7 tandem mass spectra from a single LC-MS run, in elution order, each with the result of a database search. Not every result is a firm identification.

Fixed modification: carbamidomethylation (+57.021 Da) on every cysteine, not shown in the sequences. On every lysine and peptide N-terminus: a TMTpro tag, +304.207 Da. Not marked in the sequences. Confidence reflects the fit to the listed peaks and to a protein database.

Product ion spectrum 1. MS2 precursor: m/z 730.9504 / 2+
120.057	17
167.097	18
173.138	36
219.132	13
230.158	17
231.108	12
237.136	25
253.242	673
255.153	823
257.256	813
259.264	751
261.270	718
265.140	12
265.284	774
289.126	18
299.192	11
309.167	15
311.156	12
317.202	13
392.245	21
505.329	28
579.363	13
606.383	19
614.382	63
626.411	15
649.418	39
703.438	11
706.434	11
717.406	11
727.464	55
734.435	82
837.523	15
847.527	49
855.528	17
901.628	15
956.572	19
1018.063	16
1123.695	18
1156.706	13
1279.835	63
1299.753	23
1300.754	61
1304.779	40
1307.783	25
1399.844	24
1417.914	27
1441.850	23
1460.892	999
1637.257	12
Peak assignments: 392.245 [b1], 505.329 [b2], 606.383 [b3], 614.382 [y2], 717.406 [b4-17], 727.464 [y3], 734.435 [b4], 847.527 [b5], 855.528 [y4], 956.572 [y5], 1279.835 [b6], 1460.892 [p]
Sequence: SITQIKY
Estimated probability: 0.85
Calculated monoisotopic mass: 1459.8896 Da; Error: -2.3 ppm; Species: Cricetulus griseus; Cleavage: one end was not made by the enzyme

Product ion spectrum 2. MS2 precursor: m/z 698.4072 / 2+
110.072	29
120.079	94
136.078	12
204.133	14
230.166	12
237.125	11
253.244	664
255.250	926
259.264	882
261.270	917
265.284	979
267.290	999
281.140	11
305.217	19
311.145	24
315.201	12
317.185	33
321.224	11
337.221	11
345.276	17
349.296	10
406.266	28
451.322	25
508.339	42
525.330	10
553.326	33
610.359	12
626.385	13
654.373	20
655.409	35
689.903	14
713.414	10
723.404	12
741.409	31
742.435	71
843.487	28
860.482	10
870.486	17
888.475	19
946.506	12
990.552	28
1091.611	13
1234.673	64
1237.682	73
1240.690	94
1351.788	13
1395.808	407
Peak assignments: 120.079 [imm. F], 406.266 [b1], 451.322 [y1], 508.339 [y2], 525.330 [a2], 553.326 [b2], 626.385 [a3], 654.373 [b3], 655.409 [y3], 689.903 [p-17^2], 713.414 [a4], 723.404 [b4-18], 741.409 [b4], 742.435 [y4], 843.487 [y5], 860.482 [a5], 888.475 [b5], 990.552 [y6], 1395.808 [p]
Sequence: TFTSFGK
Estimated probability: 0.90
Calculated monoisotopic mass: 1394.8055 Da; Error: -4.0 ppm; Cleavage: one end was not made by the enzyme

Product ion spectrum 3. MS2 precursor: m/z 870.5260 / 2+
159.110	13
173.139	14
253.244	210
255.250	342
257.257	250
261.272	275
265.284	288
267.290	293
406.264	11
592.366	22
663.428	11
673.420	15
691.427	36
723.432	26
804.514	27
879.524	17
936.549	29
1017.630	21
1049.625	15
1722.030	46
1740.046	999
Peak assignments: 406.264 [b1], 592.366 [b3], 673.420 [b4-18], 691.427 [b4], 723.432 [y5], 804.514 [b5], 879.524 [y7], 936.549 [y8], 1017.630 [b8], 1049.625 [y9], 1740.046 [p]
Sequence: TVSVIGGVAGGSK
Estimated probability: 0.90
Calculated monoisotopic mass: 1739.0438 Da; Error: -3.7 ppm; Cleavage: one end was not made by the enzyme

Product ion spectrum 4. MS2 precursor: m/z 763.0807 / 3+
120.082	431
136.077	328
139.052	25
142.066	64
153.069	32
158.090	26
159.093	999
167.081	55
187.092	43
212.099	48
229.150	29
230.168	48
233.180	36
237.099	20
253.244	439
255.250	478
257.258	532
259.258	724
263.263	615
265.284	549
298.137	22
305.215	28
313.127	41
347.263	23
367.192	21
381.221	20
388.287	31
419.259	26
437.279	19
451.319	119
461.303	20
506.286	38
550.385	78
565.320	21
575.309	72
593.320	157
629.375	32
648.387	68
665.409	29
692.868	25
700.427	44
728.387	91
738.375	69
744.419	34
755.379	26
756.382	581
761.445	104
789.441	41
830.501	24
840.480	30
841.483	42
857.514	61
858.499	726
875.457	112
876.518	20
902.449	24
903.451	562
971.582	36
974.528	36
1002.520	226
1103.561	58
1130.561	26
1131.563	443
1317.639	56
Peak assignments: no ion series assigned
Sequence: unidentified

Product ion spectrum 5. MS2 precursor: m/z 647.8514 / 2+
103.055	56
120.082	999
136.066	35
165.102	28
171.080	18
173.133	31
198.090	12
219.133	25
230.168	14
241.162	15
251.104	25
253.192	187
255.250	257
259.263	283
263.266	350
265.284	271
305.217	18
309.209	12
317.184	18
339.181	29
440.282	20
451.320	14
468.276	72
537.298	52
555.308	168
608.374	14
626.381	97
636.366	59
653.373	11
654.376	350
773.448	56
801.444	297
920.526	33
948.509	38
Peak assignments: 120.082 [imm. F], 219.133 [y2], 440.282 [a1], 468.276 [b1], 537.298 [b2-18], 555.308 [b2], 626.381 [a3], 636.366 [b3-18], 654.376 [b3], 773.448 [a4], 801.444 [b4], 948.509 [b5]
Sequence: YSVFFQSL
Estimated probability: 0.99
Calculated monoisotopic mass: 1293.6930 Da; Error: -3.7 ppm; Species: Cricetulus griseus; Cleavage: one end was not made by the enzyme

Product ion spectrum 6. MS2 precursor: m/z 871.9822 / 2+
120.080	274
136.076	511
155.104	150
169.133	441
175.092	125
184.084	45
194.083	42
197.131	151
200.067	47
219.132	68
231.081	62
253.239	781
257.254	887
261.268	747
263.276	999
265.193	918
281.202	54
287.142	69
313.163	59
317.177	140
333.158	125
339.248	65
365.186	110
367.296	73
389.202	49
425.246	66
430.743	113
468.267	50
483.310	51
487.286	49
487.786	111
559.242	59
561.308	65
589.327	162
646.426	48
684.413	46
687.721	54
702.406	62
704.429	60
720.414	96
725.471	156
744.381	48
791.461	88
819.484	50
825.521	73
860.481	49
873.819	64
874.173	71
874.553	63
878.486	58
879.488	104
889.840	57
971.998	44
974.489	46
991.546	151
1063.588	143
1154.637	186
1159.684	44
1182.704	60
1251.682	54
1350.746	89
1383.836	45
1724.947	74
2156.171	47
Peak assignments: 120.080 [imm. F], 136.076 [imm. Y], 589.327 [y5], 702.406 [b5-18], 720.414 [b5], 791.461 [b6], 860.481 [b7-18], 878.486 [b7], 1154.637 [b9], 1251.682 [b10], 1350.746 [b11]
Sequence: LGSSAASLYPVLNF
Estimated probability: 0.75

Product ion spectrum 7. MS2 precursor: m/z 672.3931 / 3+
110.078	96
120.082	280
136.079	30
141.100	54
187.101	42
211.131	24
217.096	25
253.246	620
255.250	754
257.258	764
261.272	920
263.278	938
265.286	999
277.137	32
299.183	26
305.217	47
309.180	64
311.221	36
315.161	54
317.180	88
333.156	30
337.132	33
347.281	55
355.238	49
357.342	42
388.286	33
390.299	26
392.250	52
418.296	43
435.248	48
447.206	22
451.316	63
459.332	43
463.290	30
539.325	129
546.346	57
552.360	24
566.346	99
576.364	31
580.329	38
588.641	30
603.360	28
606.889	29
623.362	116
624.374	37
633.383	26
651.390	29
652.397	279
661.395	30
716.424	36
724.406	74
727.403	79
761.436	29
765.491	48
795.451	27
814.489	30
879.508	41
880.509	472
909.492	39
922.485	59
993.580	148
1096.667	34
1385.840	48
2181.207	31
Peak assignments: 120.082 [imm. F], 392.250 [b1], 539.325 [b2], 566.346 [y2], 623.362 [y3], 652.397 [b3], 724.406 [y4], 765.491 [b4], 795.451 [y5], 880.509 [b5], 909.492 [y6], 993.580 [b6]
Sequence: SFLLDLLNATGKD
Estimated probability: 0.99
Calculated monoisotopic mass: 2014.1596 Da; Error: -1.0 ppm; Cleavage: one end was not made by the enzyme

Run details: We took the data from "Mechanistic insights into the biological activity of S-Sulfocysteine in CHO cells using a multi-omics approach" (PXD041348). Source organism: Cricetulus griseus. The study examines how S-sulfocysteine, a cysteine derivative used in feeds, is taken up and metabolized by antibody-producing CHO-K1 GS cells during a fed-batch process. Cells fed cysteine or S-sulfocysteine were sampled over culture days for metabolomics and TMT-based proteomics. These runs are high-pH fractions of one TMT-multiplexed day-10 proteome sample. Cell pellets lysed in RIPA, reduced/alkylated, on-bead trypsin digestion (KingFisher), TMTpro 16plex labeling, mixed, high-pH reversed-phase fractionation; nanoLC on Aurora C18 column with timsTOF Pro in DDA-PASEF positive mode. Experimental condition: run type: fraction series; strain: CHO-K1 GS; material: cells; extract: tryptic peptides, high pH reversed-phase fraction; fraction: fraction 4. The digest was prepared with trypsin. MS instrument: timsTOF Pro.